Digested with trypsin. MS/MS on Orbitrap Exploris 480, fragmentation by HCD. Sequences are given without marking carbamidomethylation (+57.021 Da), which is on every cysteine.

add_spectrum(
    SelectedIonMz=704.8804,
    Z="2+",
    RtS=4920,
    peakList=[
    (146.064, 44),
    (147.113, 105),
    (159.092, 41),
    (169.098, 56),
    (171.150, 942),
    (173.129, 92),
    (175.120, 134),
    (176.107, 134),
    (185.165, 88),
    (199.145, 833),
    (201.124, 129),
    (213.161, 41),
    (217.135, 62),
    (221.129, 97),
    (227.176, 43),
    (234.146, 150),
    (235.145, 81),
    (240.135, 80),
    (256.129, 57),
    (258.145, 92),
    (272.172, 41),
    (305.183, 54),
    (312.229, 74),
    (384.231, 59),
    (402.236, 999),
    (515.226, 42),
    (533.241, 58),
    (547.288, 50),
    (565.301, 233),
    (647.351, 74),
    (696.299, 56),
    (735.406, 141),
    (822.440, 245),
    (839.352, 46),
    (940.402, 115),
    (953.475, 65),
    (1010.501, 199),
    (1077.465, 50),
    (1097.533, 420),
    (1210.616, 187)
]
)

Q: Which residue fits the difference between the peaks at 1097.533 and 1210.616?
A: The gap comes to 113.083. The residue that fits is leucine or isoleucine (L/I), residue mass 113.084.

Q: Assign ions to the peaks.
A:
  147.113 y1
  169.098 internal-PA
  171.150 a2
  173.129 internal-IS-CO
  185.165 internal-VI-CO
  199.145 b2
  201.124 internal-IS
  213.161 internal-VI
  234.146 y2
  240.135 internal-ISG-H2O
  256.129 internal-PAS
  258.145 internal-ISG
  305.183 y3
  312.229 b3
  402.236 y4
  547.288 y5-H2O
  565.301 y5
  735.406 y7
  822.440 y8
  953.475 y9
  1010.501 y10
  1097.533 y11
  1210.616 y12

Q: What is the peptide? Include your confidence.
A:
1) VVISGMSGLYPASK (confidence 0.99)

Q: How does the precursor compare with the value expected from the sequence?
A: Using the theoretical m/z of 704.8789, one obtains an error of +2.2 ppm.